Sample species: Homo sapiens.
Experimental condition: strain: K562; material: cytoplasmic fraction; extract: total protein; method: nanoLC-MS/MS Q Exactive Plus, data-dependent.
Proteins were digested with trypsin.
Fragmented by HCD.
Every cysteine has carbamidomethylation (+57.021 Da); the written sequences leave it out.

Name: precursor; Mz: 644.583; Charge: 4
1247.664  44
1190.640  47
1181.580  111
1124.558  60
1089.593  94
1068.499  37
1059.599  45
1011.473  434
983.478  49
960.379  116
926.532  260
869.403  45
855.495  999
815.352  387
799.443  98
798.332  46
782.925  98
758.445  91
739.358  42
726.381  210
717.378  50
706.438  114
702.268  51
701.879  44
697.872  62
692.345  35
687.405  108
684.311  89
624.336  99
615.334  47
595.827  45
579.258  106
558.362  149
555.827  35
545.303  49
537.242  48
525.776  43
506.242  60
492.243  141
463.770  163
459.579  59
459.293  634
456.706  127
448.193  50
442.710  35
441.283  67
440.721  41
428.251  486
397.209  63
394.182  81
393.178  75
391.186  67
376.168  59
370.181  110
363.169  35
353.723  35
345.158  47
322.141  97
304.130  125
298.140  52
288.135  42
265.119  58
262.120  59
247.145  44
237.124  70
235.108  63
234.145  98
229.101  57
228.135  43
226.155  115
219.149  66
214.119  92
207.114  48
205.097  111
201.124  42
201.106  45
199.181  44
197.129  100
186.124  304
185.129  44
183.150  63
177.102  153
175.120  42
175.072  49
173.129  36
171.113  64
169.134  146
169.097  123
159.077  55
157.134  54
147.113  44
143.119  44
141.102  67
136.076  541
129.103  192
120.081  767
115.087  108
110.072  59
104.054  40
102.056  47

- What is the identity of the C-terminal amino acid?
  Lysine (K).

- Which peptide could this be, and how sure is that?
  LNDGHFMPVLGFGTYAPAEVPKSK
Posterior probability: 0.99

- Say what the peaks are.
  imm. E at 102.06, imm. M at 104.05, imm. H at 110.07, imm. F at 120.08, y1-H2O at 129.10, imm. Y at 136.08, AP-CO internal at 141.10, LG-CO internal at 143.12, y1 at 147.11, GT internal at 159.08, AP internal at 169.10, PV-CO internal at 169.13, LG internal at 171.11, GF-CO internal at 177.10, PV internal at 197.13, MP-CO internal at 201.11, GF internal at 205.10, YA-CO internal at 207.11, PK internal at 226.16, b2 at 228.14, MP internal at 229.10, y2 at 234.15, YA internal at 235.11, TY-CO internal at 237.12, GFG internal at 262.12, TY internal at 265.12, PAE internal at 298.14, GTY-H2O internal at 304.13, GTY internal at 322.14, GFGT internal at 363.17, FMP internal at 376.17, GTYA internal at 393.18, PAEV internal at 397.21, y8^2+ at 428.25, y4-H2O at 441.28, b8-NH3^2+ at 448.19, b8^2+ at 456.71, y4 at 459.29, y9^2+ at 463.77, b9^2+ at 506.24, b5 at 537.24, y10^2+ at 545.30, y5 at 558.36, y11^2+ at 595.83, y12-H2O^2+ at 615.33, y12^2+ at 624.34, b6 at 684.31, y6 at 687.41, y13^2+ at 697.87, y14-H2O^2+ at 717.38, y14^2+ at 726.38, y7 at 758.45, y15^2+ at 782.93, b7-NH3 at 798.33, b7 at 815.35, y8 at 855.50, y9 at 926.53, a9 at 983.48, b9 at 1011.47, y10 at 1089.59, b10 at 1124.56, b11 at 1181.58, y11 at 1190.64, y12 at 1247.66